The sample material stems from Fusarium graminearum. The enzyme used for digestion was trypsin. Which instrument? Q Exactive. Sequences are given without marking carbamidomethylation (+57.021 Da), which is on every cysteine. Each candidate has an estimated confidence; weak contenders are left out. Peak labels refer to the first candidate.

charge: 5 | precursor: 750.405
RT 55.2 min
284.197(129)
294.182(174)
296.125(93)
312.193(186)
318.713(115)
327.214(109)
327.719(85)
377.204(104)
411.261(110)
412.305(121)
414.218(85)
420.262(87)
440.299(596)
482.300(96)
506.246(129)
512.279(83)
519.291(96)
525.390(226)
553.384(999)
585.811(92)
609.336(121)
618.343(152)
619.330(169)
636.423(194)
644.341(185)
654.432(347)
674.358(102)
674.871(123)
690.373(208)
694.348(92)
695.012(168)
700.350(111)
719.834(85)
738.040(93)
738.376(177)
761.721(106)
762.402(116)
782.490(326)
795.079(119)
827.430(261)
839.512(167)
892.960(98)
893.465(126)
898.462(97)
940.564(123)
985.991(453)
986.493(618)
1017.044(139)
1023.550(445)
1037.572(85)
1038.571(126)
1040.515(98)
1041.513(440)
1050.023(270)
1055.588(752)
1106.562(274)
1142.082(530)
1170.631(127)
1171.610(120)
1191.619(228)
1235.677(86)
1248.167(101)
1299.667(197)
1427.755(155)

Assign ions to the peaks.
[(284.197, "VAI internal"), (294.182, "PTL-H2O internal"), (312.193, "PTL internal"), (318.713, "b6-H2O²⁺"), (327.214, "b3"), (327.719, "b6²⁺"), (377.204, "y3"), (411.261, "PTLV internal"), (412.305, "a4"), (414.218, "y7²⁺"), (420.262, "b8²⁺"), (440.299, "b4"), (482.300, "PTLVA internal"), (506.246, "y4"), (512.279, "y9²⁺"), (519.291, "b10-H2O²⁺"), (525.390, "a5"), (553.384, "b5"), (585.811, "y10²⁺"), (618.343, "b12-H2O²⁺"), (619.330, "y5"), (636.423, "b6-H2O"), (654.432, "b6"), (690.373, "y6"), (700.350, "y18³⁺"), (738.040, "y19³⁺"), (738.376, "y19³⁺+i"), (761.721, "y20³⁺"), (782.490, "b7"), (827.430, "y7"), (839.512, "b8"), (892.960, "y15²⁺"), (893.465, "y15²⁺+i"), (940.564, "b9"), (985.991, "y17²⁺"), (986.493, "y17²⁺+i"), (1023.550, "y9"), (1037.572, "b10-H2O"), (1041.513, "y18-NH3²⁺"), (1050.023, "y18²⁺"), (1055.588, "b10"), (1106.562, "y19²⁺"), (1142.082, "y20²⁺"), (1191.619, "y21²⁺"), (1235.677, "b12-H2O"), (1248.167, "y22²⁺"), (1299.667, "y11"), (1427.755, "y12")]

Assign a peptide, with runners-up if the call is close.
RVAIITQGTDPTLVAIQGEDEIKEFPVHAIETEK (confident)

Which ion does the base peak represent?
m/z 553.384 corresponds to b5, i.e. the first 5 residues (RVAII), charge 1+.

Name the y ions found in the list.
y3, y4, y5, y6, y7, y9, y10, y11, y12, y15, y17, y18, y19, y20, y21 and y22.

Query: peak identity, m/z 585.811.
m/z: 585.811 | Ion: y10²⁺ | Description: the last 10 residues (FPVHAIETEK), charge 2+